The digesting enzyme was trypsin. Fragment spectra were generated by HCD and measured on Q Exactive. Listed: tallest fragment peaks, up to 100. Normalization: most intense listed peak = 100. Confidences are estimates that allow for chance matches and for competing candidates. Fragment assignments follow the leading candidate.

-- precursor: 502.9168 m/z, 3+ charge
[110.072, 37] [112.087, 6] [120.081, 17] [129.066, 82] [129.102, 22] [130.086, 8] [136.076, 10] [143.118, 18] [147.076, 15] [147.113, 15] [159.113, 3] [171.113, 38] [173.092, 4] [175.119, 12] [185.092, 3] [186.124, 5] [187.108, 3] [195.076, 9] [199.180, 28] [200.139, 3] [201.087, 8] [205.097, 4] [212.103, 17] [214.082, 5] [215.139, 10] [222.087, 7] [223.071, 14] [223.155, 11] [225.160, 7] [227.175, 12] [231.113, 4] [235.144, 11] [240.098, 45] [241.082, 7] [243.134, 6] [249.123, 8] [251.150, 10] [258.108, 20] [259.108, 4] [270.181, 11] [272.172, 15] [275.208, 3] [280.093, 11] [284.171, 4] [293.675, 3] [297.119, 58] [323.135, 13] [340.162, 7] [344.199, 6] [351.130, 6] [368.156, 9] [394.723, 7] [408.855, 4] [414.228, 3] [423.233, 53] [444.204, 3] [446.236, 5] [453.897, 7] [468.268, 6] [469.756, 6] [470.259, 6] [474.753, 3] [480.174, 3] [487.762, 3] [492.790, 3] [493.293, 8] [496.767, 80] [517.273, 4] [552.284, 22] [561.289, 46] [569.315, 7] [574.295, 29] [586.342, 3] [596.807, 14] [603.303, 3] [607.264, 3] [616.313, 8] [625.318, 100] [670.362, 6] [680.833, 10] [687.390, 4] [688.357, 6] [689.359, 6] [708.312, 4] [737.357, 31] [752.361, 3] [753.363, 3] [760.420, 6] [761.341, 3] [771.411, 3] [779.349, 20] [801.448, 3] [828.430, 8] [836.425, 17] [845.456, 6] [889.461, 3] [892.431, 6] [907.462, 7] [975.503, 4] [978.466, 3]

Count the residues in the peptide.
It has 14 residues.

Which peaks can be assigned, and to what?
y1+ +R (175.119) | y2+ +P (272.172) | y5+ +TGR (586.342) | y5++ (293.675) | y6+ +T (687.390) | y6++ (344.199) | y7++ +T (394.723) | y8+ +G (845.456) | y8++ (423.233) | y9++ +F (496.767) | y10++ +E (561.289) | y11++ +A (596.807) | y12++ +G (625.318) | b2+ +EQ (258.108) | y4-NH3+ (468.268) | y5-NH3+ (569.315) | y6-NH3+ (670.362) | y7-NH3+ (771.411) | y8-NH3+ (828.430) | y8-H2O++ (414.228) | y9-NH3+ (975.503) | y9-H2O++ (487.762) | y10-H2O++ (552.284) | y12-H2O++ (616.313) | y13-NH3++ (680.833) | b2-H2O+ (240.098) | b2-NH3+ (241.082) | b3-H2O+ (297.119) | b4-H2O+ (368.156) | internal GA (129.066) | internal AE-CO (173.092) | internal AE (201.087) | internal FG (205.097) | immonium R-NH3 (112.087) | immonium F (120.081)

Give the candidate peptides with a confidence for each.
EQGAEFGTTTGRPR - confident, 99%
Apparently also in the isolation window: VAVYGAGNQK, 2+, precursor 503.77. Ions: y1+ (147.113) | b2+ (171.113) | b3+ (270.181) | y4+ (446.236) | y5+ (517.273) | y6+ (574.295) | y7+ (737.357) | y8+ (836.425) | y9+ (907.462)